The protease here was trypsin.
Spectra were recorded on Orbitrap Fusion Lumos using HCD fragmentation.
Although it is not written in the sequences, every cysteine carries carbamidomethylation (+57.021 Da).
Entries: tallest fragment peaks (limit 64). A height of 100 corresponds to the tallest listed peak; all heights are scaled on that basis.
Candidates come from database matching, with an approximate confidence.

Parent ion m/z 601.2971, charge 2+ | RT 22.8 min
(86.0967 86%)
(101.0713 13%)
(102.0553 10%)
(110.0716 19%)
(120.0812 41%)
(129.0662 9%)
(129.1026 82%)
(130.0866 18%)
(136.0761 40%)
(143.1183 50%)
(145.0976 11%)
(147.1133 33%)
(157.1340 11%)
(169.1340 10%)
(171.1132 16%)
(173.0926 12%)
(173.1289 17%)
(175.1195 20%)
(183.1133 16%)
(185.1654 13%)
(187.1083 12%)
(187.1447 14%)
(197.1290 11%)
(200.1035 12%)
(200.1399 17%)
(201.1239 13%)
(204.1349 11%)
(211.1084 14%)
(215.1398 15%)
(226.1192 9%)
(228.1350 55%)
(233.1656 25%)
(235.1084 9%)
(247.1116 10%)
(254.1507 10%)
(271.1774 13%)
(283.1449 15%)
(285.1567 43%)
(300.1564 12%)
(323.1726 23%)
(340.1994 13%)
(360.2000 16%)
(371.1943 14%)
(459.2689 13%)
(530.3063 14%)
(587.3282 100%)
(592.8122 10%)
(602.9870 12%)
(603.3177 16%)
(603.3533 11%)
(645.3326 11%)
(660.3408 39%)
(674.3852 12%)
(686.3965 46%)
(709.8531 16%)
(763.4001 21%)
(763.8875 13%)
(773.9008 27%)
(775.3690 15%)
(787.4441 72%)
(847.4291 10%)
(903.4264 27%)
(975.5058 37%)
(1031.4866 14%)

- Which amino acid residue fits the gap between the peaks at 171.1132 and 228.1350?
  With a residue mass of 57.0215, glycine (G) matches the gap of 57.0218.

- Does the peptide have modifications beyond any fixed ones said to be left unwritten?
  No, none to report.

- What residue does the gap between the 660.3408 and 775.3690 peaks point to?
  The distance between the peaks is 115.0282, which fits the residue mass of aspartate (D), 115.0269.

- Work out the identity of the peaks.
  Imm-L/I (86.0967), Imm-E (102.0553), y1-H2O (129.1026), y1-NH3 (130.0866), a2 (143.1183), y1 (147.1133), b2 (171.1132), AGA internal (200.1035), a3 (200.1399), b3 (228.1350), y6 (660.3408), y7 (775.3690), y9 (903.4264), y11 (1031.4866)

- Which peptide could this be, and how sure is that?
  GLGAGADPEVGMK
Probability: 0.98

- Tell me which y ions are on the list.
  y1, y6, y7, y9 and y11.

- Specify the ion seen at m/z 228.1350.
  Ion b3 is the peak at m/z 228.1350: the first 3 residues (GLG), charge 1+.